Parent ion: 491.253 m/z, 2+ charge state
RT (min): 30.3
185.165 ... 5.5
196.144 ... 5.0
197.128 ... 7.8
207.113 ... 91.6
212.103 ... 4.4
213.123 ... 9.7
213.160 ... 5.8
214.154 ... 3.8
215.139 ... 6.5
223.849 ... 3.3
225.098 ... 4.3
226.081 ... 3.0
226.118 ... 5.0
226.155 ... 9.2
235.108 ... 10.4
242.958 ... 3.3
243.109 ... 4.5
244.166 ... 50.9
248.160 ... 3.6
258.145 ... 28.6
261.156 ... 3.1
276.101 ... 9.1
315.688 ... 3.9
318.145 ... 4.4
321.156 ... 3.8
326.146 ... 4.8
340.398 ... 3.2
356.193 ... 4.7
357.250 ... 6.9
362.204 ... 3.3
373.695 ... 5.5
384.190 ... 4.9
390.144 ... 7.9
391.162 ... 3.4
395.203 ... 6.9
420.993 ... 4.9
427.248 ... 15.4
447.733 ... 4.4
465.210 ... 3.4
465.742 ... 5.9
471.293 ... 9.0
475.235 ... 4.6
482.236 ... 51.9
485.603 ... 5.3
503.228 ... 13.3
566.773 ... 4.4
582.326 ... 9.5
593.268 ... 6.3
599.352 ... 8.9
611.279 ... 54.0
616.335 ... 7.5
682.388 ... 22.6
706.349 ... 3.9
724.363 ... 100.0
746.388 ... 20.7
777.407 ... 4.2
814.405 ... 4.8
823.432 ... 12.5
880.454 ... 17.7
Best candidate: TGVLESGYR (99%)
Elemental formula: C42H68N12O15; Calculated mass: 980.4927 Da; Share of listed intensity explained: 39%; Backbone bonds with an ion: 6 of 8; Taxon: Chlorobaculum tepidum; Precursor neutral mass: 980.491 Da; Residues the ladder does not order: G7-R9
Peak labels:
185.165 ... 5.5 (none)
196.144 ... 5.0 (none)
197.128 ... 7.8 (none)
207.113 ... 91.6 (none)
212.103 ... 4.4 (none)
213.123 ... 9.7 (none)
213.160 ... 5.8 (none)
214.154 ... 3.8 (none)
215.139 ... 6.5 (none)
223.849 ... 3.3 (none)
225.098 ... 4.3 (none)
226.081 ... 3.0 (none)
226.118 ... 5.0 (none)
226.155 ... 9.2 (none)
235.108 ... 10.4 (none)
242.958 ... 3.3 (none)
243.109 ... 4.5 (none)
244.166 ... 50.9 (none)
248.160 ... 3.6 (none)
258.145 ... 28.6 (b3)
261.156 ... 3.1 (none)
276.101 ... 9.1 (none)
315.688 ... 3.9 (none)
318.145 ... 4.4 (none)
321.156 ... 3.8 (y2-NH3)
326.146 ... 4.8 (none)
340.398 ... 3.2 (none)
356.193 ... 4.7 (none)
357.250 ... 6.9 (none)
362.204 ... 3.3 (none)
373.695 ... 5.5 (none)
384.190 ... 4.9 (none)
390.144 ... 7.9 (none)
391.162 ... 3.4 (none)
395.203 ... 6.9 (y3)
420.993 ... 4.9 (none)
427.248 ... 15.4 (none)
447.733 ... 4.4 (none)
465.210 ... 3.4 (y4-NH3)
465.742 ... 5.9 (none)
471.293 ... 9.0 (none)
475.235 ... 4.6 (none)
482.236 ... 51.9 (y4)
485.603 ... 5.3 (none)
503.228 ... 13.3 (none)
566.773 ... 4.4 (none)
582.326 ... 9.5 (none)
593.268 ... 6.3 (y5-H2O)
599.352 ... 8.9 (none)
611.279 ... 54.0 (y5)
616.335 ... 7.5 (none)
682.388 ... 22.6 (none)
706.349 ... 3.9 (y6-H2O)
724.363 ... 100.0 (y6)
746.388 ... 20.7 (none)
777.407 ... 4.2 (none)
814.405 ... 4.8 (none)
823.432 ... 12.5 (y7)
880.454 ... 17.7 (y8)
Probably co-isolated: SFM[+15.9949]QNLPK (2+, m/z 490.75): b2 = 235.108 | y2 = 244.166 | y3 = 357.250 | y4 = 471.293 | y5 = 599.352 | y6 = 746.388

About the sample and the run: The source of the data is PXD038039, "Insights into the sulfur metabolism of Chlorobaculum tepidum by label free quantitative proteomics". Sample: Chlorobaculum tepidum TLS. Sample conditions: material: extracellular sulfur globules; time: 20 hours post incubation. enzyme=trypsin. Fragmentation was done with HCD.